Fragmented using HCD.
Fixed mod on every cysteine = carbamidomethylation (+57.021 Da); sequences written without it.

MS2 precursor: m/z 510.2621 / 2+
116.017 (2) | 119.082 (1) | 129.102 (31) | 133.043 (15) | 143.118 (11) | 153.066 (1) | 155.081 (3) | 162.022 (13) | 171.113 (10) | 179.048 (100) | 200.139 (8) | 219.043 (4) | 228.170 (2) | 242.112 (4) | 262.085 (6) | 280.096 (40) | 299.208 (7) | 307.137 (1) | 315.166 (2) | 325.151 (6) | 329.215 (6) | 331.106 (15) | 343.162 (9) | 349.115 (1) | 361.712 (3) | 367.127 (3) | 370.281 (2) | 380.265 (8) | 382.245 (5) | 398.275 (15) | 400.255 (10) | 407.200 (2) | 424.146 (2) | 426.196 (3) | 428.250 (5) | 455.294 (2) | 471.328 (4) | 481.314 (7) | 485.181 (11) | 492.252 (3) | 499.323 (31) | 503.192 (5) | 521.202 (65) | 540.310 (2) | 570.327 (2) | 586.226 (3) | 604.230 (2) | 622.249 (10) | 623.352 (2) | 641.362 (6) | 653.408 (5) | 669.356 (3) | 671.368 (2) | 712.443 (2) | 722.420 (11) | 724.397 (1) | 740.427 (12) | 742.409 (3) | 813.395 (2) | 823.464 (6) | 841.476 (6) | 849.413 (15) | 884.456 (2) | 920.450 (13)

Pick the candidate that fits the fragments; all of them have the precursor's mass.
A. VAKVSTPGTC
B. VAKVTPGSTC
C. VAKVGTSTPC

Candidate B: VAKVTPGSTC.

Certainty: firm, 99%
Fragment ions: 179.048 (y1) | 280.096 (y2) | 367.127 (y3) | 424.146 (y4) | 521.202 (y5) | 622.249 (y6) | 849.413 (y8) | 920.450 (y9) | 171.113 (b2) | 299.208 (b3) | 398.275 (b4) | 499.323 (b5) | 740.427 (b8) | 841.476 (b9) | 262.085 (y2-H2O) | 349.115 (y3-H2O) | 503.192 (y5-H2O) | 380.265 (b4-H2O) | 481.314 (b5-H2O) | 722.420 (b8-H2O) | 361.712 (b8-H2O 2+) | 823.464 (b9-H2O) | 143.118 (a2) | 370.281 (a4) | 471.328 (a5) | 155.081 (internal PG) | 200.139 (internal AK) | 228.170 (internal KV) | 242.112 (internal PGS) | 343.162 (internal TPGS) | 400.255 (internal AKVT) | 133.043 (immonium C(cam))